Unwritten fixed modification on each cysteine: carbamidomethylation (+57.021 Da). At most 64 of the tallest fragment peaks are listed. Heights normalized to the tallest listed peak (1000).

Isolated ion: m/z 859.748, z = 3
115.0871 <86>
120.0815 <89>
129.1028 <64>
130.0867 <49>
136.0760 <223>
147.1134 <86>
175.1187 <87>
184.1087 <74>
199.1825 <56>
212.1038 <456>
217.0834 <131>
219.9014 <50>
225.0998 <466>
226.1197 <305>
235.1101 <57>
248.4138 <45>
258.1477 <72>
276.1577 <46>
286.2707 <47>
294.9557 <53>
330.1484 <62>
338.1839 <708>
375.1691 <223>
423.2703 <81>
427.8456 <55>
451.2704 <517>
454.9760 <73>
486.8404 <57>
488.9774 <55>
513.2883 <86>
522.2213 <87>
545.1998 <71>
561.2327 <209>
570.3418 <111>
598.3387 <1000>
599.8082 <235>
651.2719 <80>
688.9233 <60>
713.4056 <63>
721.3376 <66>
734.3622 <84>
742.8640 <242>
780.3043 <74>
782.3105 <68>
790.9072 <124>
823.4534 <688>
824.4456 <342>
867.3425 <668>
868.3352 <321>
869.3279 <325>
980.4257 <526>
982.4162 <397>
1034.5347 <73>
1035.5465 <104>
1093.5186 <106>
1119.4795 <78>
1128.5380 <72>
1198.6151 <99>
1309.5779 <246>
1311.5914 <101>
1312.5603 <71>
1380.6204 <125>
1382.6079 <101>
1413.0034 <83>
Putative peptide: SHLIFPQPNYADTLISQESCEK (tentative, 60%) / SHLIFPQPNYADTLISQ[+0.9840]QSCEK (speculative, 25%)
Annotation for the first candidate: 120.0815 is immonium F | 129.1028 is y1-H2O | 130.0867 is y1-NH3 | 136.0760 is immonium Y | 147.1134 is y1 | 184.1087 is int PN-CO | 212.1038 is int PN | 217.0834 is int DT | 225.0998 is b2 | 226.1197 is int PQ | 235.1101 is int YA | 258.1477 is y2-H2O | 276.1577 is y2 | 338.1839 is b3 | 375.1691 is int PNY | 423.2703 is a4 | 451.2704 is b4 | 561.2327 is int PNYAD | 570.3418 is a5 | 598.3387 is b5 | 734.3622 is b13-NH3^2 | 742.8640 is b13^2 | 780.3043 is y6 | 823.4534 is b7 | 867.3425 is y7 | 980.4257 is y8 | 1034.5347 is b9 | 1093.5186 is y9 | 1309.5779 is y11 | 1380.6204 is y12

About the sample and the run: The specimen is from Homo sapiens. The peptides result from digestion with trypsin. How were the ions fragmented? By HCD.